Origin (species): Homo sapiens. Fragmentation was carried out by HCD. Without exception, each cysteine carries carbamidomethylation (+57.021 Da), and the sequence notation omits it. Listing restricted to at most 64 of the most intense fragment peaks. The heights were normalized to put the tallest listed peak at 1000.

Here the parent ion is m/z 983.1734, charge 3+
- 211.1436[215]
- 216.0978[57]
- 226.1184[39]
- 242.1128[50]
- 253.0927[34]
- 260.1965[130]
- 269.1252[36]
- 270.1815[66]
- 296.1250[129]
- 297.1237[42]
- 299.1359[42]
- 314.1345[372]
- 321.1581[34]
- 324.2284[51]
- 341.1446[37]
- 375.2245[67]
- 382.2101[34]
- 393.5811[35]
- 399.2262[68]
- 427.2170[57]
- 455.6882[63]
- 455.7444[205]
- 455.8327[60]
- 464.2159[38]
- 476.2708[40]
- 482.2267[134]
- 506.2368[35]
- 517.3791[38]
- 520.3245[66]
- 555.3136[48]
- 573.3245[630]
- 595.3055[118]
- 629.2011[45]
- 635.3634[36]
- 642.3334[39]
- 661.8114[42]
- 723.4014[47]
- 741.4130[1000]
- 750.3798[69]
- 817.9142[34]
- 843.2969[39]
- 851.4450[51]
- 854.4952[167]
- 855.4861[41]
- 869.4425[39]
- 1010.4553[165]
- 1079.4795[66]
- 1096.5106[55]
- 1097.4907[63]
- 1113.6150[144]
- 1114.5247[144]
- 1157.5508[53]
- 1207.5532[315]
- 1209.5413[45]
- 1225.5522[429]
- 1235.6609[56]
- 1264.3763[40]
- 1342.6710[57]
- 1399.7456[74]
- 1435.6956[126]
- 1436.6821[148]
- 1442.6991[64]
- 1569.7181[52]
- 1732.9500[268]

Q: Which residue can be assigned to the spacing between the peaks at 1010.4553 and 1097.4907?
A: Subtraction gives 87.0354, which matches the residue mass of serine (S) (87.0320).

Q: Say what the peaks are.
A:
- 260.1965: y2+
- 375.2245: y3+
- 476.2708: y4+
- 573.3245: y5+
- 741.4130: y7+
- 854.4952: y8+
- 1113.6150: y11+
- 1399.7456: y14+
- 270.1815: b3+
- 520.3245: b5+
- 750.3798: b7+
- 1010.4553: b9+
- 1097.4907: b10+
- 1225.5522: b11+
- 661.8114: b12++
- 1435.6956: b13+
- 555.3136: y5-H2O+
- 723.4014: y7-H2O+
- 1079.4795: b10-H2O+
- 1207.5532: b11-H2O+
- 211.1436: internal PL
- 216.0978: internal SQ
- 226.1184: internal QP
- 253.0927: internal HD
- 296.1250: internal PTD-H2O
- 314.1345: internal PTD
- 324.2284: internal PLI
- 427.2170: internal PTDL
- 482.2267: internal PAPTD
- 595.3055: internal PAPTDL

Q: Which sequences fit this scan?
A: VVALHDDMESQPLIGTQSTAIPAPTDLK [firm]

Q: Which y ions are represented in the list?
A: y2, y3, y4, y5, y7, y8, y11 and y14.